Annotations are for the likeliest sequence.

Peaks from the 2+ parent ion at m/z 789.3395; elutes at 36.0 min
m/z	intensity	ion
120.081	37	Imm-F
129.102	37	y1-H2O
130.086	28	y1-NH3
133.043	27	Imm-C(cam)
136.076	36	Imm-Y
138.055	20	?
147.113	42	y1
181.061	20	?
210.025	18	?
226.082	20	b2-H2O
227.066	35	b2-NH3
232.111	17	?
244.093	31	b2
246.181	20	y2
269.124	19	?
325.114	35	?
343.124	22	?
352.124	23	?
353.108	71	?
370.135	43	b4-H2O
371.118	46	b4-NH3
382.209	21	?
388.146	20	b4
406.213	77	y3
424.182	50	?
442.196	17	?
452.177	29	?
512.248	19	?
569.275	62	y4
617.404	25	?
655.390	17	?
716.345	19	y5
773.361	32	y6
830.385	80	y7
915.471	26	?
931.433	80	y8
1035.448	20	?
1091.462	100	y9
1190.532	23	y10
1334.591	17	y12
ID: QDGSVC[+57.0215]TGGFYC[+57.0215]VK
Certainty: 99%
Could also be: none found
Theoretical neutral mass: 1576.6650 Da
Bond coverage: 11 of 13
Precursor neutral mass: 1576.664 Da
Residues whose order the peaks leave open: Q1-D2, G3-S4

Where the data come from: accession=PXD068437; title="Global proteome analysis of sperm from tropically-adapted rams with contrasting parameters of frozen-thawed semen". The material is from Ovis aries. Sample conditions: strain: hair sheep. The sample was digested using trypsin. Mass spectrometer used: Q Exactive Plus.